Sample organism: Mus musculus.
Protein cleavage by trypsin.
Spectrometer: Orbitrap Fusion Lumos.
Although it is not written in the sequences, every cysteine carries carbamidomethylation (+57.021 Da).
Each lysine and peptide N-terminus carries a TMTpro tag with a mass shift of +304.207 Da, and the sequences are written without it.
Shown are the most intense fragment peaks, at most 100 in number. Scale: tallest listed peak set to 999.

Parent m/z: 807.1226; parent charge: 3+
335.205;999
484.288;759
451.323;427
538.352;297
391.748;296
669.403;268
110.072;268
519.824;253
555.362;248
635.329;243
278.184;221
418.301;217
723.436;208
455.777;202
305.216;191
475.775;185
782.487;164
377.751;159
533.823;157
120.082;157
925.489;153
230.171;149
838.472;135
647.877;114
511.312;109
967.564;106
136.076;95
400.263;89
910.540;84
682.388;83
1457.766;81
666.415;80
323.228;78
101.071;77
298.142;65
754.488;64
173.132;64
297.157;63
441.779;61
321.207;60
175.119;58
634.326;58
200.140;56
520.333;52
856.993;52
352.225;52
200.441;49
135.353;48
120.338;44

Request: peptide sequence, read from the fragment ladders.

The precursor sits at m/z 807.1226 with charge 3+, so the neutral mass is 2418.346 Da.

y fragments, read from the C-terminus, starting with one water and one proton (19.018):
y1 451.323: +432.305 = K(+304.21)
y2 538.352: +87.029 = S
y3 666.415: +128.063 = Q
y4 723.436: +57.021 = G
y5 838.472: +115.036 = D
y6 925.489: +87.017 = S
Spacing between the final y ion and MH+: 1493.86 = a gap (residues unknown)

b series, N-terminal residue first, counted from a proton (1.007):
b1 418.301: +417.294 = L/I with the terminal +304.21
b2 555.362: +137.061 = H
b3 669.403: +114.041 = N
b4 782.487: +113.084 = L/I
b5 910.540: +128.053 = Q
b6 967.564: +57.024 = G

Given the precursor mass, the b ion at 967.564 and the y ion at 925.489 break bonds that are 527.31 apart: a gap (residues unknown)

Putting the steps together: LHNLQG[527.31 Da]SDGQSK. This is not a full sequence. L stands for leucine or isoleucine, which have the same mass.

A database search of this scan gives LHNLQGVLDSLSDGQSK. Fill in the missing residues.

Gap 527.31 -> VLDSL (527.296)
Its calculated mass is 2418.336 Da, and the precursor gives 2418.346.

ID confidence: 99%
Peak labels: 101.071 (imm(Q)), 110.072 (imm(H)), 278.184 (b2++), 305.216 (cleaved tag), 335.205 (b3++), 391.748 (b4++), 418.301 (b1), 451.323 (y1), 455.777 (b5++), 475.775 (b6-NH3++), 484.288 (b6++), 533.823 (b7++), 538.352 (y2), 555.362 (b2), 647.877 (b9++), 666.415 (y3), 669.403 (b3), 682.388 (b10-H2O++), 723.436 (y4), 754.488 (a4), 782.487 (b4), 838.472 (y5), 910.540 (b5), 925.489 (y6), 967.564 (b6)